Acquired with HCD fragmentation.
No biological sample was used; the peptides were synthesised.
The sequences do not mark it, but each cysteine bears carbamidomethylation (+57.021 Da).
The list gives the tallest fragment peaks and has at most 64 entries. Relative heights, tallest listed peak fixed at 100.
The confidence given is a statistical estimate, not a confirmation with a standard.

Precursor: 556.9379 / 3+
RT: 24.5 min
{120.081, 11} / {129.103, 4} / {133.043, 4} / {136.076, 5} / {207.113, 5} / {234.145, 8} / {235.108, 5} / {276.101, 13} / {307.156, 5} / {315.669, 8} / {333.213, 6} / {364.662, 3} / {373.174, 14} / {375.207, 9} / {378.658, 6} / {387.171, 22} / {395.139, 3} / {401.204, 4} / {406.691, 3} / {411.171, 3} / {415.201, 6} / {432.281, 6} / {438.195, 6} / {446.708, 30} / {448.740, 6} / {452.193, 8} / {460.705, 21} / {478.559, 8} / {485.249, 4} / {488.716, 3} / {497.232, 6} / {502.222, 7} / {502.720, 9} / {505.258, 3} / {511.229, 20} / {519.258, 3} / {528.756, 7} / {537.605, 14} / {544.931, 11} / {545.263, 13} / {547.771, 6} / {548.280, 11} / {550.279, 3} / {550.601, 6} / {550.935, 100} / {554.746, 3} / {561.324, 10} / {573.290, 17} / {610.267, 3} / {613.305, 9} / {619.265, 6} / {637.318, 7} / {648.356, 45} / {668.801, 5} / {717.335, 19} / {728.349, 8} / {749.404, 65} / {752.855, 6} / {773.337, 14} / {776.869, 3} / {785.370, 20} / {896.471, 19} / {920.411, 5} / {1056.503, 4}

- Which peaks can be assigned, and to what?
  234.145,y2
333.213,y3
432.281,y4
561.324,y5
648.356,y6
749.404,y7
375.207,y7++
896.471,y8
448.740,y8++
1056.503,y9
528.756,y9++
728.349,y12++
785.370,y13++
485.249,b4
613.305,b5
307.156,b5++
773.337,b6
387.171,b6++
920.411,b7
460.705,b7++
511.229,b8++
554.746,b9++
619.265,b10++
668.801,b11++
129.103,y1-H2O
378.658,b6-NH3++
452.193,b7-NH3++
502.222,b8-H2O++
502.720,b8-NH3++
610.267,b10-H2O++
550.935,precursor-H2O+++
120.081,Imm-F
133.043,Imm-C(cam)

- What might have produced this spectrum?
  VNRDQCFTSEVVSK (99%)

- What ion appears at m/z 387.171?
  You are looking at b6++ at m/z 387.171, which corresponds to the first 6 residues (VNRDQC), charge 2+.

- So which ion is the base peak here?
  The peak at m/z 550.935 belongs to precursor-H2O+++, i.e. the whole peptide after loss of water.

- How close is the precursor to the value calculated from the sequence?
  Calc. m/z 556.9385, error -1.1 ppm.